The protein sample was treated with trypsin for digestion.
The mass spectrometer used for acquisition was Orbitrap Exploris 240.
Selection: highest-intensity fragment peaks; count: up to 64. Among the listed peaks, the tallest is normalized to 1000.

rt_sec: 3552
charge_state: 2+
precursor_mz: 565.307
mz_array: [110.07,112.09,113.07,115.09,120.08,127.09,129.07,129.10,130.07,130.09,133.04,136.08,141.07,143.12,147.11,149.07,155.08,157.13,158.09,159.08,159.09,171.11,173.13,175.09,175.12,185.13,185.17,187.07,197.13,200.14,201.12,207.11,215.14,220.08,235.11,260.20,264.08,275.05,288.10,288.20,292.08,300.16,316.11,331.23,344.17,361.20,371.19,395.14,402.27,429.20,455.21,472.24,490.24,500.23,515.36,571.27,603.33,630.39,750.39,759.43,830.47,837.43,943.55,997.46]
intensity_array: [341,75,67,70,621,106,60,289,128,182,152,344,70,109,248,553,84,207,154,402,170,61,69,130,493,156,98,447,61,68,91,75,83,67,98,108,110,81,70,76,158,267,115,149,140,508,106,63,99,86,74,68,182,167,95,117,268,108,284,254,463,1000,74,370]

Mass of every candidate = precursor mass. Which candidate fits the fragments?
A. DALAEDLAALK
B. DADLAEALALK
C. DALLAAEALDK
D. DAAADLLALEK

The answer is A. How many b and y ions does each candidate match? 13 for A, 6 for B, 5 for C and 3 for D.

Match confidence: near certain, 99%
Explained peaks: 147.11 = y1 +K, 260.20 = y2 +L, 331.23 = y3 +A, 402.27 = y4 +A, 515.36 = y5 +L, 630.39 = y6 +D, 759.43 = y7 +E, 830.47 = y8 +A, 943.55 = y9 +L, 187.07 = b2 +DA, 300.16 = b3 +L, 371.19 = b4 +A, 500.23 = b5 +E, 129.10 = y1-H2O, 130.09 = y1-NH3, 159.08 = a2, 472.24 = a5, 316.11 = internal-AED, 429.20 = internal-LAED
Further peaks fit a co-eluting peptide: MC(+57.02)SFLEWR [z=2] - 175.12 = y1, 292.08 = b2, 361.20 = y2, 490.24 = y3, 603.33 = y4, 750.39 = y5, 837.43 = y6, 997.46 = y7